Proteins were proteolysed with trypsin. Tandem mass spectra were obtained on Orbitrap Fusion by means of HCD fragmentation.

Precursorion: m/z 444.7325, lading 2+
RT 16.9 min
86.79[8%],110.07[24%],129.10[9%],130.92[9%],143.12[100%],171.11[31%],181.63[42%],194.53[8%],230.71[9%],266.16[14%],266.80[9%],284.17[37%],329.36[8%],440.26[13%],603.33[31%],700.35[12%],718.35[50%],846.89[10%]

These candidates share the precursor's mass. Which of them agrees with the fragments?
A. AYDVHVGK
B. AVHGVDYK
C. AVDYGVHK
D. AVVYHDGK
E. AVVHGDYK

Which one? C, AVDYGVHK. Matched b and y ion counts: 1 for A, 2 for B, 5 for C, 2 for D and 2 for E.

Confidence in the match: confident
Assigned peaks: 110.07 H immonium | 129.10 y1-H2O+ | 143.12 a2+ | 171.11 b2+ | 266.16 y2-H2O+ | 284.17 y2+ | 440.26 y4+ | 603.33 y5+ | 700.35 y6-H2O+ | 718.35 y6+